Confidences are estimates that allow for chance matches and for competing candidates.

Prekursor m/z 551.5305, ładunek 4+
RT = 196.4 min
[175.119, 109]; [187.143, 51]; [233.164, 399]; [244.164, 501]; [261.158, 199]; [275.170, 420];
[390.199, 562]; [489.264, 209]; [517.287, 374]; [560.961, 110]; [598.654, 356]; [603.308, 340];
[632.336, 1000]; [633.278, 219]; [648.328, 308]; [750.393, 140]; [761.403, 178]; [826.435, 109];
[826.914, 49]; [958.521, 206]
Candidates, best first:
1. LFENEAAFSHVLELNVDGAK (0.65)
2. LFENEAAFSHVIELNVDGAK (0.20)
Matched peaks for the first candidate: 233.164 is a2, 261.158 is b2, 275.170 is y3, 390.199 is b3, 489.264 is y5, 603.308 is y6, 632.336 is y12-18^2, 633.278 is b5, 750.393 is y14^2, 958.521 is y9

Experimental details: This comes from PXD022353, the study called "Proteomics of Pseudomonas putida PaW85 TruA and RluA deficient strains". Sampled organism(s): Pseudomonas putida KT2440. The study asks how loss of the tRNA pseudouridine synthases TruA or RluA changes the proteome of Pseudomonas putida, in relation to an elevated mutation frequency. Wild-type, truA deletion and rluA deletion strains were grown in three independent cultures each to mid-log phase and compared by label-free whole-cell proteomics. Sample details: strain: PaW85 (KT2440 isogenic); material: whole cells; genotype: rluA deletion; medium: M9 glucose + casamino acids; time: mid-log phase. Digestion protease: trypsin. The instrument used was LTQ Orbitrap XL.